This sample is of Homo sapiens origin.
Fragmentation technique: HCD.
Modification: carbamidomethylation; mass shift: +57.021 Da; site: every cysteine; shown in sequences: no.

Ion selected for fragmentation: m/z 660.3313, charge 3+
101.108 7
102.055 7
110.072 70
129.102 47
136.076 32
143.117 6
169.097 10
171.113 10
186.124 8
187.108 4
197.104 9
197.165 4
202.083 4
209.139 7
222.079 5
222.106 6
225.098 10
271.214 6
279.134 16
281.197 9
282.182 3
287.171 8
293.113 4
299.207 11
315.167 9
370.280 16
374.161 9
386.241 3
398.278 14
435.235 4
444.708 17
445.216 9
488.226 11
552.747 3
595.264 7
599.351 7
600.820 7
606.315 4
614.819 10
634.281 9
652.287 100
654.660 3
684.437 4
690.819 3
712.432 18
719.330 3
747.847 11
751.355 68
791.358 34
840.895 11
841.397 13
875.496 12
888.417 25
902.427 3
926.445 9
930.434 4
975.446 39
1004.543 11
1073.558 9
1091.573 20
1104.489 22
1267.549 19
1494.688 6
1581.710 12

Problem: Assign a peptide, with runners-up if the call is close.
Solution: KGLVSGGLYESHVGCRPY
Confidence: almost certain

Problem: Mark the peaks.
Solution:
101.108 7 a1
102.055 7 imm. E
110.072 70 imm. H
129.102 47 none
136.076 32 imm. Y
143.117 6 internal GL-CO
169.097 10 b2-NH3
171.113 10 internal GL
186.124 8 b2
187.108 4 internal VS
197.104 9 internal SH-CO
197.165 4 none
202.083 4 internal SGG
209.139 7 none
222.079 5 none
222.106 6 none
225.098 10 internal SH
271.214 6 a3
279.134 16 y2
281.197 9 b3-H2O
282.182 3 b3-NH3
287.171 8 none
293.113 4 internal YE
299.207 11 b3
315.167 9 internal SGGL
370.280 16 a4
374.161 9 internal GCR
386.241 3 none
398.278 14 b4
435.235 4 y3
444.708 17 y7^2
445.216 9 none
488.226 11 y8^2
552.747 3 y9^2
595.264 7 y4
599.351 7 b7
600.820 7 none
606.315 4 none
614.819 10 b12^2
634.281 9 y10^2
652.287 100 y5
654.660 3 prec-NH3^3
684.437 4 a8
690.819 3 y11^2
712.432 18 b8
719.330 3 y12^2
747.847 11 y13^2
751.355 68 y6
791.358 34 y14^2
840.895 11 y15^2
841.397 13 y15^2+i
875.496 12 b9
888.417 25 y7
902.427 3 none
926.445 9 none
930.434 4 none
975.446 39 y8
1004.543 11 b10
1073.558 9 b11-H2O
1091.573 20 b11
1104.489 22 y9
1267.549 19 y10
1494.688 6 y13
1581.710 12 y14

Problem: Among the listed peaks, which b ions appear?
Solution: b2, b3, b4, b7, b8, b9, b10, b11 and b12.